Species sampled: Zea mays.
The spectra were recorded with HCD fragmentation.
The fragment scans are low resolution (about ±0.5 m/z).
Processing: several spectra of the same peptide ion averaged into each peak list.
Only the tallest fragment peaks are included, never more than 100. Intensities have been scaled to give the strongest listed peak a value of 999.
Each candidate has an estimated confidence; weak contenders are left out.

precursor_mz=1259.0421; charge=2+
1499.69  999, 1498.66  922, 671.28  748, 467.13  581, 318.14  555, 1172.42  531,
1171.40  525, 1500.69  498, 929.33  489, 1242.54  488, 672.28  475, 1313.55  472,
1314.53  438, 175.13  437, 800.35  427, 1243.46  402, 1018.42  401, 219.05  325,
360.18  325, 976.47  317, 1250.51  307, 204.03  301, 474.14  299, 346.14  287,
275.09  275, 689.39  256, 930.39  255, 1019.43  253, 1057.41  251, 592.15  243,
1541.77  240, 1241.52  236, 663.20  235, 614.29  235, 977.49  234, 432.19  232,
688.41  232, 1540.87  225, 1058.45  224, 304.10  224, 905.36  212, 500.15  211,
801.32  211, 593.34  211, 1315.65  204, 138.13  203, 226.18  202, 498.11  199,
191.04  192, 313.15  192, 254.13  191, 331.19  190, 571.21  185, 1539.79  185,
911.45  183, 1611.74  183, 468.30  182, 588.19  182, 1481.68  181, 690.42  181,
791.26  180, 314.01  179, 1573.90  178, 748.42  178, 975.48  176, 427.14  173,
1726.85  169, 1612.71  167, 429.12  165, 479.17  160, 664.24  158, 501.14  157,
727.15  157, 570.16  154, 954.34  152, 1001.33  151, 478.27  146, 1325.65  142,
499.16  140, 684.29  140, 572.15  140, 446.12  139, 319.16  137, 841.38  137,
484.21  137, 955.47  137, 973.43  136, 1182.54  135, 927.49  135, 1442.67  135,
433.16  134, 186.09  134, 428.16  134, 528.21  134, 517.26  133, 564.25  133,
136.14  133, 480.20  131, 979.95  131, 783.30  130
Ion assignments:
136.14	Imm-Y
175.13	y1
191.04	a2
219.05	b2
304.10	y2
318.14	b3
432.19	b4
467.13	y3
468.30	y3 M+1
564.25	a5
592.15	b5
614.29	y4
663.20	b6
671.28	y5
783.30	y6-NH3
791.26	b7
800.35	y6
801.32	y6 M+1
905.36	b8
929.33	y7
930.39	y7 M+1
1001.33	b9-NH3
1018.42	b9
1019.43	b9 M+1
1057.41	b10-H2O
1058.45	y8 or b10-NH3
1172.42	y9
1314.53	y11
1315.65	y11 M+1
1442.67	y12
1499.69	y13
1500.69	y13 M+1
1612.71	y14
1726.85	y15
Candidates:
  M(+15.99)AVNC(+57.02)AQNIGQAANQ(+0.98)EEGFYER 35%
  M(+15.99)AVNC(+57.02)AQNIGQAAN(+0.98)QEEGFYER 35%
  M(+15.99)AVNC(+57.02)AQNIGQ(+0.98)AANQEEGFYER 25%